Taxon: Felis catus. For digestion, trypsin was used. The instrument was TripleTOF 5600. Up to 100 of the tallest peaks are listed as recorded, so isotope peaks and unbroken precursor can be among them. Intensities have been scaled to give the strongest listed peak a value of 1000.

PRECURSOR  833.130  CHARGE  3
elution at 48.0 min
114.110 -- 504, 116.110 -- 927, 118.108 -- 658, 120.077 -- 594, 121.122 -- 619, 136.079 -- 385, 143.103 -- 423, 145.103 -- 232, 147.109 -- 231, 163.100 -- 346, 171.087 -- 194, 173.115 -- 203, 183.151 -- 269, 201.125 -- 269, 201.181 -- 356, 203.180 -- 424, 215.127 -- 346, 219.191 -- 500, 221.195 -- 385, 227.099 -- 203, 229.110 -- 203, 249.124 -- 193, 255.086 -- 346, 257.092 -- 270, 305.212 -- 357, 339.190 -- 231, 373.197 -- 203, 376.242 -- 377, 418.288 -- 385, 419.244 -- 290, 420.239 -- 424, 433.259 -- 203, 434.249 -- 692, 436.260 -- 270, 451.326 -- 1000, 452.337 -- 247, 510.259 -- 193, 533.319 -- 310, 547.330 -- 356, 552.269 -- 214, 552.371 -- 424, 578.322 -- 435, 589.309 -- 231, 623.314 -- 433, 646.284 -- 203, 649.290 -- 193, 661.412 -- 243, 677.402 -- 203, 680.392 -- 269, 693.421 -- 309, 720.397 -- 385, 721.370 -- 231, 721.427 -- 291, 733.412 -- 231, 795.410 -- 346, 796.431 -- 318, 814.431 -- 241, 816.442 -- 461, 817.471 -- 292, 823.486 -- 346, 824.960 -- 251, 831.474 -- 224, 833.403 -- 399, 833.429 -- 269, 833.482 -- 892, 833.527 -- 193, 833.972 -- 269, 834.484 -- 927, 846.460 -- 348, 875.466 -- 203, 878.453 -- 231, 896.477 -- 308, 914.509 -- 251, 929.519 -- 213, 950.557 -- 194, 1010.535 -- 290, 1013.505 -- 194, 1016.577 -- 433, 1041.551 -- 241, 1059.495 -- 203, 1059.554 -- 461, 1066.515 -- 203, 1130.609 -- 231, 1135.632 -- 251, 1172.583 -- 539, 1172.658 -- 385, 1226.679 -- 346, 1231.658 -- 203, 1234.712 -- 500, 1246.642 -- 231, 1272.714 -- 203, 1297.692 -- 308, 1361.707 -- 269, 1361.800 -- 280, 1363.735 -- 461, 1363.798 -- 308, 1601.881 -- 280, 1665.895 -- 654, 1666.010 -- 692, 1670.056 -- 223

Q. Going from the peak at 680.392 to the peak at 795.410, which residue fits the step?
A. Subtraction gives 115.018, which matches the residue mass of aspartate (D) (115.027).

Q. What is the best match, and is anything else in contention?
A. (itraq8)-EVFDTYLVPISISYDK(itraq8) [0.98]

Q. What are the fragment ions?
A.
- 451.326: y_1
- 816.442: y_4
- 929.519: y_5
- 1226.679: y_8
- 1601.881: y_11
- 434.249: b_1
- 533.319: b_2
- 680.392: b_3
- 795.410: b_4
- 896.477: b_5
- 1172.583: b_7
- 878.453: b_5-H2O
- 136.079: Imm-Y
- 305.212: intact tag
- 114.110: reporter
- 116.110: reporter
- 118.108: reporter
- 121.122: reporter

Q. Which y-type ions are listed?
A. y1, y4, y5, y8 and y11.

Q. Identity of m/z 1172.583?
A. mz=1172.583; ion=b_7; description=the first 7 residues (EVFDTYL), charge 1+

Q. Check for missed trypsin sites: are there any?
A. It has none.